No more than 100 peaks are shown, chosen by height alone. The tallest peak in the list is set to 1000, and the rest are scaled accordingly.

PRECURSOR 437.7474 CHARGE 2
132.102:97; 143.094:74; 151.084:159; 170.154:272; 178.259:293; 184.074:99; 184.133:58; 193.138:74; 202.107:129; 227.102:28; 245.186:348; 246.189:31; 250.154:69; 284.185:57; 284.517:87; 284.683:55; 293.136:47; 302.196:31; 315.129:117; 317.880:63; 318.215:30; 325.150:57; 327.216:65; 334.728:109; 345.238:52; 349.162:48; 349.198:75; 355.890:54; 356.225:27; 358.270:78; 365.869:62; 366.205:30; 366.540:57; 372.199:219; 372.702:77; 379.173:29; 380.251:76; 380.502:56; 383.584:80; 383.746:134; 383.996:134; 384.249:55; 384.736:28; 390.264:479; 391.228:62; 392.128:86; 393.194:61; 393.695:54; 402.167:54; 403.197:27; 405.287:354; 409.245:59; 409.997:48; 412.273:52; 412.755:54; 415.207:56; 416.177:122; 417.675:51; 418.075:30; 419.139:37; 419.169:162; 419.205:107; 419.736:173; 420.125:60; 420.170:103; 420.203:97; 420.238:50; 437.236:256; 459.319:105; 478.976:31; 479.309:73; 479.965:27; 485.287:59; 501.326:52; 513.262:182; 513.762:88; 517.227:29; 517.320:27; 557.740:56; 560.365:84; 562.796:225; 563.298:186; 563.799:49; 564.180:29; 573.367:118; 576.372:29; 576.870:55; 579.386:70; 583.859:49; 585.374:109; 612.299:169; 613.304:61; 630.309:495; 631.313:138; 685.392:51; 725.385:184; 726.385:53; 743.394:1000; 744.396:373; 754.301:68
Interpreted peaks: 132.102: y1 +L | 245.186: y2 +I | 358.270: y3 +I | 459.319: y4 +T | 560.365: y5 +T | 315.129: b4 | 416.177: b5 +T | 517.227: b6 +T | 630.309: b7 +I | 743.394: b8 +I | 612.299: b7-H2O | 725.385: b8-H2O | 246.189: y2 iso1 | 613.304: b7-H2O iso1 | 631.313: b7 iso1 | 726.385: b8-H2O iso1 | 744.396: b8 iso1
Suggested sequence: GAADTTIIL
Est. probability: 0.98
Modifications: none; Molecular formula: C38H67N9O14; Theoretical neutral mass: 873.4807 Da; Share of listed intensity explained: 32%; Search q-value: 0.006; From protein: Peroxisomal multifunctional enzyme type 2 (HSD17B4, P51659); Protein positions: 682-690; Residues whose order the peaks leave open: G1-D4

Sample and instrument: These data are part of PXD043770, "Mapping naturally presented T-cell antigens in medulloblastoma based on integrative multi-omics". Taxon: Homo sapiens. Recorded for this sample: material: brain tumor tissue; clinical group: medulloblastoma; extract: HLA class I immunoprecipitation (W6/32). The spectra come from peptides that were not subjected to protease digestion. Instrument and fragmentation method: Orbitrap Fusion Lumos, CID.